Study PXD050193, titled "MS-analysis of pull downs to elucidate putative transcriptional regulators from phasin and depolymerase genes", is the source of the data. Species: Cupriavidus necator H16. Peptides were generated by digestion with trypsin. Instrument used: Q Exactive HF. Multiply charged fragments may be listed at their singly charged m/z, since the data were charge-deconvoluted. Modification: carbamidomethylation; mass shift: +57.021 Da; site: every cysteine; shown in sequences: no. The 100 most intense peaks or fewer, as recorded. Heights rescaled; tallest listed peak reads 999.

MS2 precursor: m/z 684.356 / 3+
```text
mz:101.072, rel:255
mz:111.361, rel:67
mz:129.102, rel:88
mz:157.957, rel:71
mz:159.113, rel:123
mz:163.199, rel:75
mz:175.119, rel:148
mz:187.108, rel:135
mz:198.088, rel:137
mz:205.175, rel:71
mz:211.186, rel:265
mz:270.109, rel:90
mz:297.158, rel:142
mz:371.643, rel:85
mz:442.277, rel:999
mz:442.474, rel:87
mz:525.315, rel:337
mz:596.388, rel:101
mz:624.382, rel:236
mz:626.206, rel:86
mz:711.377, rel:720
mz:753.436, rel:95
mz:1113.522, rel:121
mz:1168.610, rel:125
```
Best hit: RTPAVVQSVDDATPGDPVAR, 0.90
Formula: C86H143N27O31; Explained intensity: 73%; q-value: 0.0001; Neutral mass: 2050.046 Da; Stretches of unproven order: R1-V5, Q7-V9, A12-T13, P14-D16, P17-A19
Labelled peaks:
imm. Q	101.072
internal SV-CO	159.113
y1	175.119
internal SV	187.108
internal PGD	270.109
y4	442.277
b5	525.315
a6	596.388
b6	624.382
y7	711.377
y11	1113.522
b11	1168.610